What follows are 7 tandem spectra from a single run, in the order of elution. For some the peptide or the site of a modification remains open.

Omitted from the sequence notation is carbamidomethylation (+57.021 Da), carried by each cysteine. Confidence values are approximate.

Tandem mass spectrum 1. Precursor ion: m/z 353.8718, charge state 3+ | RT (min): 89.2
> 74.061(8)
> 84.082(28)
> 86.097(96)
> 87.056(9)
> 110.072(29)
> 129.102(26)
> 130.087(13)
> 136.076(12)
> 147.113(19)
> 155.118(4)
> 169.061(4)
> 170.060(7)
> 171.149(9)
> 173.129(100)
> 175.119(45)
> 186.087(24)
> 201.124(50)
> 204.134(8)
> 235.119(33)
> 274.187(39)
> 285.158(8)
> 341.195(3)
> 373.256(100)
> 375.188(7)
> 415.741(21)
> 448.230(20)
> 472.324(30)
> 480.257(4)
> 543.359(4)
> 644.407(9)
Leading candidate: GQVMTAVVVR
Est. probability: 99%
Peak identities:
ion	m/z
Imm-T	74.061
b2-NH3	169.061
y1	175.119
b2	186.087
y2	274.187
b3	285.158
y3	373.256
y4	472.324
y5	543.359
y6	644.407

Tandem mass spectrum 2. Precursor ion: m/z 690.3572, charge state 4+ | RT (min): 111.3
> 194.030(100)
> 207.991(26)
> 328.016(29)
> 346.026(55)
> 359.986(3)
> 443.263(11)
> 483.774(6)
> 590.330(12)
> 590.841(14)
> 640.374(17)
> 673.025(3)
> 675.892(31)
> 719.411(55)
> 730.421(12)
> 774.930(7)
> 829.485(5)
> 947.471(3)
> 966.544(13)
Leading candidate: KSQVFSTADDNQSAVTIHVLQGERK
Est. probability: 90%
Peak identities:
ion	m/z
b4	443.263
y8²⁺	483.774
b5	590.330
y10²⁺	590.841
y11²⁺	640.374
y12²⁺	675.892
y13²⁺	719.411
y6	730.421
y14-NH3²⁺	774.930
y7	829.485
y8	966.544

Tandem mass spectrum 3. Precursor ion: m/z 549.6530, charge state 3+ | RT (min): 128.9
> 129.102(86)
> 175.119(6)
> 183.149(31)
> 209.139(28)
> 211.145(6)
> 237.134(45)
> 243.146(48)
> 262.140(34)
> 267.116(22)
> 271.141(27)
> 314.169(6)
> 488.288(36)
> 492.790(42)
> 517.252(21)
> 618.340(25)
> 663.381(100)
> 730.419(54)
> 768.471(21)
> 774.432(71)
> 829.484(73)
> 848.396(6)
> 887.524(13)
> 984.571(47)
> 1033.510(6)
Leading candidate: HVIEALPLGVIKDDK
Est. probability: 90%
Peak identities:
ion	m/z
y1-H2O	129.102
internal LP-CO	183.149
a2	209.139
internal LP	211.145
b2	237.134
y2	262.140
internal IEA	314.169
y9²⁺	492.790
y5	618.340
b6	663.381
y7	774.432
y8	887.524
y9	984.571

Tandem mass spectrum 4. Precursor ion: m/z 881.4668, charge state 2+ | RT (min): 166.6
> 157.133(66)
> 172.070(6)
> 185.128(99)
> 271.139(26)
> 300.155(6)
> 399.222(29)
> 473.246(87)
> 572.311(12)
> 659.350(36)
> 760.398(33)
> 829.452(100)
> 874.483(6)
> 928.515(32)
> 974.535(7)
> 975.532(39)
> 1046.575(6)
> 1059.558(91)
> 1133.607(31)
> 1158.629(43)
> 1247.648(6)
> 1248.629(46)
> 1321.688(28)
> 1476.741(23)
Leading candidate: ALGAQYVMVGSIVPSGGR
Est. probability: 90%
Peak identities:
ion	m/z
a2	157.133
b2	185.128
y5	473.246
y6	572.311
y9	829.452
y10	928.515
y11	1059.558
y12	1158.629
y13	1321.688

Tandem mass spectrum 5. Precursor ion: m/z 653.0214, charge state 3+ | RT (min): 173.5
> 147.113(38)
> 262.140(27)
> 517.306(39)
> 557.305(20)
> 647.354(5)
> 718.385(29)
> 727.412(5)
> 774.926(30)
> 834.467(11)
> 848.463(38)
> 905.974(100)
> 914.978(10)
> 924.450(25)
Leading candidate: GPQNRLEEIRLELFDK
Est. probability: 30%
Next best: GPQNRIEELRLELFDK (30%); GPQNRIEEIRLELFDK (30%)
These differ only by I and L, which have the same mass.
Peak identities under the best match:
ion	m/z
y1	147.113
y2	262.140
y8²⁺	517.306
b12²⁺	718.385
b13²⁺	774.926
b14²⁺	848.463
b15²⁺	905.974
b8	924.450

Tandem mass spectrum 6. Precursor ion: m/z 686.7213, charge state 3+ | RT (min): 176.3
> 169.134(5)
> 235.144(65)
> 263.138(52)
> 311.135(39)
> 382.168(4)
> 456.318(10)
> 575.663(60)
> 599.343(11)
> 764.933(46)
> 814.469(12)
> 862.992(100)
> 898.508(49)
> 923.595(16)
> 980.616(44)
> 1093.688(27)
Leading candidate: VYAPVGTHETLLAYLVRR
Est. probability: 60%
Peak identities:
ion	m/z
a2	235.144
b2	263.138
y15³⁺	575.663
y16³⁺	599.343
y13²⁺	764.933
y14²⁺	814.469
y15²⁺	862.992
y16²⁺	898.508

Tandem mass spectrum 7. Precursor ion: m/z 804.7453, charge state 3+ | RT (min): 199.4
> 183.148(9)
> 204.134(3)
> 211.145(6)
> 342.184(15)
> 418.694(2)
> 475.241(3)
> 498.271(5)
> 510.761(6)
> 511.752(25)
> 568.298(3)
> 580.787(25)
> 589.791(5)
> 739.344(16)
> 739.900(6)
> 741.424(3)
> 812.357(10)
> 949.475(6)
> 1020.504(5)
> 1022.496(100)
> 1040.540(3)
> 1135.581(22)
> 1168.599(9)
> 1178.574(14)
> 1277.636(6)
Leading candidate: AGHTGSLDPLATGVLPLCFGEATK
Est. probability: 90%
Peak identities:
ion	m/z
internal PL-CO	183.148
internal PL	211.145
b9²⁺	418.694
b10²⁺	475.241
b11²⁺	510.761
y9²⁺	511.752
y10²⁺	568.298
b13-H2O²⁺	580.787
b13²⁺	589.791
b8	739.344
y7	812.357
b10	949.475
b11	1020.504
y9	1022.496
y10	1135.581
b13	1178.574
b14	1277.636

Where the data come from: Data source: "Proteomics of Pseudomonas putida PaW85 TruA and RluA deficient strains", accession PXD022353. Taxonomy: Pseudomonas putida KT2440. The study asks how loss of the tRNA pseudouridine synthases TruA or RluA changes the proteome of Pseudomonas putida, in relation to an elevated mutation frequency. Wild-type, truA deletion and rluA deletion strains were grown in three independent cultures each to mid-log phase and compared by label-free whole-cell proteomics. Protease for the digest: trypsin. MS/MS acquired on LTQ Orbitrap XL.